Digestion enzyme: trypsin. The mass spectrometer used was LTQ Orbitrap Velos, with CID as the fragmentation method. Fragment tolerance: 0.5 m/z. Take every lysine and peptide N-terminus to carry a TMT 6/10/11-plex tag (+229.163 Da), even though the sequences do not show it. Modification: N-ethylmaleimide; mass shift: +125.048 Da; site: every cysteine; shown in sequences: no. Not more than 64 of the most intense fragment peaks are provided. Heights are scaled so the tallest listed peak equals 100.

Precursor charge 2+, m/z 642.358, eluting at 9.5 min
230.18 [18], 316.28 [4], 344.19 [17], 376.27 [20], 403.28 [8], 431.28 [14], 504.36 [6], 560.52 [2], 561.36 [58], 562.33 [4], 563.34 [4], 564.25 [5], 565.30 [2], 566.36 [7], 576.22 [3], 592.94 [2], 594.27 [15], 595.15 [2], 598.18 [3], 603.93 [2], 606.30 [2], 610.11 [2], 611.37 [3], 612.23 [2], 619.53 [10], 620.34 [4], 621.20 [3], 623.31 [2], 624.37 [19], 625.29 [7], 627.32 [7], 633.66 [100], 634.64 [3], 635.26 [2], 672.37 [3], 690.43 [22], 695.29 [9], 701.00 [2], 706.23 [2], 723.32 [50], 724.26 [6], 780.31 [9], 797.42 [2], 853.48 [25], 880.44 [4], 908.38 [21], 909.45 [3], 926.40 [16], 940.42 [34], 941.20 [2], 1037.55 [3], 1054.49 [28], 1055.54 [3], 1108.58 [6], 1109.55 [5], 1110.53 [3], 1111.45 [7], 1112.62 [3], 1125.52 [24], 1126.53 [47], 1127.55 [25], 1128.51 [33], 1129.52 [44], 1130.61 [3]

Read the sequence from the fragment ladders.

The neutral mass calculated from the precursor m/z 642.358 and charge 2+ is 1282.701 Da.

y fragments, read from the C-terminus, starting with one water and one proton (19.018):
y1 376.27: +357.25 = K(+229.16)
y2 504.36: +128.09 = Q
y3 561.36: +57.00 = G
y4 690.43: +129.07 = E
y5 853.48: +163.05 = Y
y6 940.42: +86.94 = S
Going from the last y ion to the whole peptide (MH+): 343.29 = N with the terminal +229.16

b ions in order from the N-terminus, measured from a proton (1.007):
b1 344.19: +343.18 = N with the terminal +229.16
b2 431.28: +87.09 = S
b3 594.27: +162.99 = Y
b4 723.32: +129.05 = E
b5 780.31: +56.99 = G
b6 908.38: +128.07 = Q
From the last b ion to the whole peptide (MH+ - H2O): 357.32 = K(+229.16)

The peptide NSYEGQK is the match, with a theoretical mass of 1282.692 Da.

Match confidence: 99%
Marked peaks:
* 316.28 = a1
* 344.19 = b1
* 376.27 = y1
* 403.28 = a2
* 431.28 = b2
* 504.36 = y2
* 561.36 = y3
* 562.33 = y3 isotope
* 566.36 = a3
* 576.22 = b3-18
* 594.27 = b3
* 595.15 = b3 isotope
* 633.66 = parent-18^2
* 672.37 = y4-18
* 690.43 = y4
* 695.29 = a4
* 706.23 = b4-17
* 723.32 = b4
* 724.26 = b4 isotope
* 780.31 = b5
* 853.48 = y5
* 880.44 = a6
* 908.38 = b6
* 909.45 = b6 isotope
* 940.42 = y6